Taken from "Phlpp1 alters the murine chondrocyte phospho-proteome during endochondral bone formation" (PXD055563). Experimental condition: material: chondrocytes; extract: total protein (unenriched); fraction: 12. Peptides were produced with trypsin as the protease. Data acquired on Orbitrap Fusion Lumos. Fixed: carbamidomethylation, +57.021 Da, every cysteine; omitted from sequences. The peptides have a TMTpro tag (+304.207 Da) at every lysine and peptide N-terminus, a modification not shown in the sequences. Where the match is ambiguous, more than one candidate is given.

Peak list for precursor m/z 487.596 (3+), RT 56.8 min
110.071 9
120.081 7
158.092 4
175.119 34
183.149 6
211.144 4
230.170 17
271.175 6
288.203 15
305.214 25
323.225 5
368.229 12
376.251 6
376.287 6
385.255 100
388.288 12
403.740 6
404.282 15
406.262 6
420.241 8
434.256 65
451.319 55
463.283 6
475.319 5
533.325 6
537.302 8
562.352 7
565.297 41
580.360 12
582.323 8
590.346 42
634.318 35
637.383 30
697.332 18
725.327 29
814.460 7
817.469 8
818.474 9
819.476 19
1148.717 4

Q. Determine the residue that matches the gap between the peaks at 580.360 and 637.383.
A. With a residue mass of 57.021, glycine (G) matches the gap of 57.023.

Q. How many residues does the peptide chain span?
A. Number of residues: 7.

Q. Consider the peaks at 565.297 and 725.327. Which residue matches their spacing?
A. The gap equals 160.030 and corresponds to cysteine (C) with carbamidomethylation, which has a residue mass of 160.031.

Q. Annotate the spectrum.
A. {"451.319": "y1 +K", "580.360": "y2 +E", "637.383": "y3 +G", "434.256": "b1 +E", "565.297": "b2 +M", "725.327": "b3 +C", "562.352": "y2-H2O", "406.262": "a1", "537.302": "a2", "697.332": "a3", "305.214": "tag ion"}

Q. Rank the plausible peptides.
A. {"EMCVGEK": "very strong"}

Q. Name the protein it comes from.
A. Peptidyl-prolyl cis-trans isomerase FKBP9 (Fkbp9, Q9Z247), residues 435 to 441.

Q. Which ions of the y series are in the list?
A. y1, y2 and y3.

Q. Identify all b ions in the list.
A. b1, b2 and b3.

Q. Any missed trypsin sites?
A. The peptide contains none.